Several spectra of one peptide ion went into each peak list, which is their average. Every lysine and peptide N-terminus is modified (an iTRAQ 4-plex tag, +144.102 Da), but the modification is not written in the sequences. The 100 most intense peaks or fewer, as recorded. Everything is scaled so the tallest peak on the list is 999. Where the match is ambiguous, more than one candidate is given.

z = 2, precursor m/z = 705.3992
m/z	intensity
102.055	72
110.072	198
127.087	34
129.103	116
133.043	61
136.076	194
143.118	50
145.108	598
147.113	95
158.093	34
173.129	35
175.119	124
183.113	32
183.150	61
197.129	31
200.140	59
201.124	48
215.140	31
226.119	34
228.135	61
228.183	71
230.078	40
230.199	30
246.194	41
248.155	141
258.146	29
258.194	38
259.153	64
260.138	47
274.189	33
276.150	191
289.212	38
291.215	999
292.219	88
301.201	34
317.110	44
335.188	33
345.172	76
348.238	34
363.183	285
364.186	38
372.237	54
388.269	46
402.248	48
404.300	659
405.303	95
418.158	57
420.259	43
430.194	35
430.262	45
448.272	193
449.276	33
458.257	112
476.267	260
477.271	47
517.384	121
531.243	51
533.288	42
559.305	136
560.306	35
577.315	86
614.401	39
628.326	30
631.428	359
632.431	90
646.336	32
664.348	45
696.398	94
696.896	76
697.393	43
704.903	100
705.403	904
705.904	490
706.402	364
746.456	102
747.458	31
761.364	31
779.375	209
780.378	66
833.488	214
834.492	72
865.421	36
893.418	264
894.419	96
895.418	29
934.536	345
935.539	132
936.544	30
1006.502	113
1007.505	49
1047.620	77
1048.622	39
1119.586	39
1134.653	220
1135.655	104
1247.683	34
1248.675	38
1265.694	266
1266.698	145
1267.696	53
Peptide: MSITSDNILK
Posterior probability: 0.99
Could also be: none found
Mods: only the fixed ones | Formula: C55[13C]6H108N14[15N]2O19S | Calculated mass: 1408.7839 Da | Share of listed intensity explained: 79% | Cleavages seen: 9 of 9
Ions assigned:
- whole tag, 145.108
- int. SI-CO, 173.129
- int. SI-H2O, 183.113
- int. IT-H2O, 197.129
- int. NI-CO, 200.140
- int. SI, 201.124
- int. IT, 215.140
- int. NI, 228.135
- int. DN, 230.078
- a_1, 248.155
- y_1-NH3, 274.189
- b_1, 276.150
- y_1, 291.215
- y_1 13C, 292.219
- int. SDN, 317.110
- a_2, 335.188
- b_2-H2O, 345.172
- b_2, 363.183
- b_2 13C, 364.186
- y_2, 404.300
- y_2 13C, 405.303
- int. TSDN, 418.158
- int. SDNI, 430.194
- a_3, 448.272
- a_3 13C, 449.276
- b_3-H2O, 458.257
- b_3, 476.267
- b_3 13C, 477.271
- y_3, 517.384
- b_4-H2O, 559.305
- b_4-H2O 13C, 560.306
- b_4, 577.315
- y_4-NH3, 614.401
- y_4, 631.428
- y_4 13C, 632.431
- b_5-H2O, 646.336
- b_5, 664.348
- p-H2O++, 696.398
- p-H2O++ 13C, 696.896
- p-H2O++ 13C2, 697.393
- p++, 705.403
- p++ 13C, 705.904
- p++ 13C2, 706.402
- y_5, 746.456
- y_5 13C, 747.458
- b_6-H2O, 761.364
- b_6, 779.375
- b_6 13C, 780.378
- y_6, 833.488
- y_6 13C, 834.492
- a_7, 865.421
- b_7, 893.418
- b_7 13C, 894.419
- b_7 13C2, 895.418
- y_7, 934.536
- y_7 13C, 935.539
- y_7 13C2, 936.544
- b_8, 1006.502
- b_8 13C, 1007.505
- y_8, 1047.620
- y_8 13C, 1048.622
- b_9, 1119.586
- y_9, 1134.653
- y_9 13C, 1135.655

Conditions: Species sampled: Plasmodium falciparum. Spectra were acquired by HCD fragmentation.